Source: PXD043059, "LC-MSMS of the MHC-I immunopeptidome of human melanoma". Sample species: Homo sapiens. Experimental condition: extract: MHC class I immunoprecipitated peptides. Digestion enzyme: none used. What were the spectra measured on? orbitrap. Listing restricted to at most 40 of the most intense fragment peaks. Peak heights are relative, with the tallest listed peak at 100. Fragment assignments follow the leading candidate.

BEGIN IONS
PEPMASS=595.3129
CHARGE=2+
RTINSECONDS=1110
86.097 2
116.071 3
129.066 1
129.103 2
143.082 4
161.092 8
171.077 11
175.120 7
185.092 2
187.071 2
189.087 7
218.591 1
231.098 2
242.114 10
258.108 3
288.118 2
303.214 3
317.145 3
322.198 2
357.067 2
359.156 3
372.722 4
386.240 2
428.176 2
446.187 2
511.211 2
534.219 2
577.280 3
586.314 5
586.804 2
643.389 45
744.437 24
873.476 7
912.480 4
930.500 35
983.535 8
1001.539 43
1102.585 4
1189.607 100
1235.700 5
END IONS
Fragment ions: y1 +R = 175.12, y2 +K = 303.21, y6 = 643.39, y6(2+) = 322.20, y7 +T = 744.44, y7(2+) = 372.72, y8 +E = 873.48, y9 +G = 930.50, y10 +A = 1001.54, y11 +T = 1102.59, b2 +ST = 189.09, b4 +AG = 317.15, b5 +E = 446.19, y10-18 = 983.54, b2-18 = 171.08, b3-18 = 242.11, b5-18 = 428.18, a2 = 161.09, prec-17(2+) = 586.80, internal AG = 129.07, internal PS = 185.09, internal GE = 187.07, internal ET = 231.10, internal AGE = 258.11, internal GET = 288.12, internal TAGE = 359.16
Best match: STAGETPSGVKR, probability 0.99
Elemental formula: C48H84N16O19
Share of listed intensity explained: 64%
Cleavages seen: 8 of 11
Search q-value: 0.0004
From protein: Translation initiation factor eIF2B subunit delta (EIF2B4, Q9UI10)
Order not fixed by the main ion series: P7-V10